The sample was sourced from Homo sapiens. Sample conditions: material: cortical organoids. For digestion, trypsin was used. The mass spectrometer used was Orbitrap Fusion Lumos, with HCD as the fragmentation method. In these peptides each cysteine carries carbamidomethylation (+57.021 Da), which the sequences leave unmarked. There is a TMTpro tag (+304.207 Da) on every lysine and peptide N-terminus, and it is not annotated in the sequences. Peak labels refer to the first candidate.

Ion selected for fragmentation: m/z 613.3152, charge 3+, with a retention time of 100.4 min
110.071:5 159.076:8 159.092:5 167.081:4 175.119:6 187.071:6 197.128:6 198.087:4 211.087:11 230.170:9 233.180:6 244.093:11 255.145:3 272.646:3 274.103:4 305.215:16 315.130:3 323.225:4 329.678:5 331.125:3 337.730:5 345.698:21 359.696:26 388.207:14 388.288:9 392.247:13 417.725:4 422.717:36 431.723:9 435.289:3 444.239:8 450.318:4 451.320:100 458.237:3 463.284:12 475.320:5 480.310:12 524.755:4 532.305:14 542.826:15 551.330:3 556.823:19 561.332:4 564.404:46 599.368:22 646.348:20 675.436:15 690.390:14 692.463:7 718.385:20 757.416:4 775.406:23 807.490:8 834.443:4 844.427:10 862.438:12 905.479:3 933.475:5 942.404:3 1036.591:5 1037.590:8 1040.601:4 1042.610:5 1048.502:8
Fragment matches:
ion	m/z
y7-H2O++	422.72
y6+	775.41
y6++	388.21
y7+	862.44
y7-H2O+	844.43
y7++	431.72
y9+	1048.50
y1+	175.12
y8+	933.48
y9++	524.76
y8-H2O++	458.24
Peptide matches: {"LQDEDASSTQQRR": "90%"}
Modified residues: only the fixed ones | Share of listed intensity explained: 18% | Bond coverage: 5 of 12 | Organism: Homo sapiens | Neutral mass: 1836.924 Da | Stretches of unproven order: L1-E4, S8-R12